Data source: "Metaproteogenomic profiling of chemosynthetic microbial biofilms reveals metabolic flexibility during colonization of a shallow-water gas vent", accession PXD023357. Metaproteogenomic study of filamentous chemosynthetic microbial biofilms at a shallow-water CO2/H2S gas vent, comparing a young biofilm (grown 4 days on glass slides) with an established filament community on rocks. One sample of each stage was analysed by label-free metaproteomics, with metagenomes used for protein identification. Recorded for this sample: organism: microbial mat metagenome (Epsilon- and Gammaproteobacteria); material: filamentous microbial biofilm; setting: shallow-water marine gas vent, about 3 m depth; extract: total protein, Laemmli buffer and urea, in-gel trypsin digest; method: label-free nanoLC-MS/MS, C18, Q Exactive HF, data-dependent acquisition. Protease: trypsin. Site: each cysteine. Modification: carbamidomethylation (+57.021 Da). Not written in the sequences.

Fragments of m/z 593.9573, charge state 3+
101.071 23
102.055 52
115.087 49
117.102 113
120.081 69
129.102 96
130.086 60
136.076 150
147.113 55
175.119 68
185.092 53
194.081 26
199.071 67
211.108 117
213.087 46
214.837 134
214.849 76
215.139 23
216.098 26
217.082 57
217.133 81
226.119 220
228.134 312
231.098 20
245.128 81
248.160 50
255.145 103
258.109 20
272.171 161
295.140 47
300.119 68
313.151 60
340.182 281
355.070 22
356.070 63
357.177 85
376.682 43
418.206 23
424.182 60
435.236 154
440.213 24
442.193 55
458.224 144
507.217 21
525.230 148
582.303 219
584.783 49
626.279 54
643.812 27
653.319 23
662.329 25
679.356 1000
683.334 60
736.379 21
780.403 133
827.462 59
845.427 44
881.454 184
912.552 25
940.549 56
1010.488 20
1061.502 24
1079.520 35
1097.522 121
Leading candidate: VQETPQSETTPFYPR
Reliability: 0.99
Close rivals: none
Modified residues: none | Elemental formula: C79H118N20O27 | Error: +1.4 ppm | Explained intensity: 74% | Bonds covered: 12 of 14 | Precursor neutral mass: 1778.850 Da
Annotation:
Imm-Q	101.071
Imm-E	102.055
Imm-F	120.081
Imm-Y	136.076
y1	175.119
internal-SE-18	199.071
b2-17	211.108
internal-ET-18	213.087
internal-QS	216.098
internal-SE	217.082
internal-PF-28	217.133
internal-PQ	226.119
b2	228.134
internal-ET	231.098
internal-PF	245.128
y2-17	255.145
internal-QE	258.109
y2	272.171
internal-PQS-18	295.140
internal-PQS	313.151
y5^2+	340.182
b3	357.177
y3-17	418.206
y3	435.236
b4-18	440.213
internal-PQSE	442.193
b4	458.224
y4	582.303
y5-17	662.329
y5	679.356
b6	683.334
y6	780.403
y7	881.454
y8	1010.488
y9-18	1079.520
y9	1097.522